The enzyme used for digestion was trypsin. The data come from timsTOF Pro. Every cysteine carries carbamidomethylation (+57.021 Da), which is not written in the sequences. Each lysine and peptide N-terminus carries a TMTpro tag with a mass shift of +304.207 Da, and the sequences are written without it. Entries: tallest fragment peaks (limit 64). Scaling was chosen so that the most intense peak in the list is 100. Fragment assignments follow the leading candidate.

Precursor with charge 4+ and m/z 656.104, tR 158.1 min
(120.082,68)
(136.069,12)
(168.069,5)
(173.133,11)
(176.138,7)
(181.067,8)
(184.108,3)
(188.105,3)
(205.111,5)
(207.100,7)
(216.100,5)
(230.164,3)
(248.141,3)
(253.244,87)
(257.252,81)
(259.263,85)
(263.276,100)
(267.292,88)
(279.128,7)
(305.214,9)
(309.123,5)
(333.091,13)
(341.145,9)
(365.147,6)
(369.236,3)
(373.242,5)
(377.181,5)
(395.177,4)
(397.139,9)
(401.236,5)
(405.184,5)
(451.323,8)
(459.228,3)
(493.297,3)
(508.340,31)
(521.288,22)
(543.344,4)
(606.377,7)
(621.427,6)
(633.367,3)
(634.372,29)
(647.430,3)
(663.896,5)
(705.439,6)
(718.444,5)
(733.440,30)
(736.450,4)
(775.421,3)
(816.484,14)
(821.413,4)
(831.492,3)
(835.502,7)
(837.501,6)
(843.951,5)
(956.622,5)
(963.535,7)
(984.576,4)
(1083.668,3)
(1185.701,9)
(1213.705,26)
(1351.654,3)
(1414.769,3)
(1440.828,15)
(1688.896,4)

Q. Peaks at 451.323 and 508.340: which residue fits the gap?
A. The gap comes to 57.017. The residue that fits is glycine (G), residue mass 57.021.

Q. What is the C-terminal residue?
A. That is lysine (K).

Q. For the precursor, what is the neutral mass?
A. 2620.387 Da = 4 × (m/z − 1.00728).

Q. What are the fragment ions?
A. 451.323 is y1; 508.340 is y2; 621.427 is y3; 736.450 is y4; 837.501 is y5; 984.576 is y6; 521.288 is b2; 634.372 is b3; 733.440 is b4; 963.535 is b6; 718.444 is y4-H2O; 821.413 is y12-NH3++; 816.484 is b5-H2O; 493.297 is a2; 606.377 is a3; 120.082 is F immonium; 305.214 is intact tag

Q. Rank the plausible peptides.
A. SELVTESQMQSIFTDIGK, 99%

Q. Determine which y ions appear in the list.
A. y1, y2, y3, y4, y5 and y6.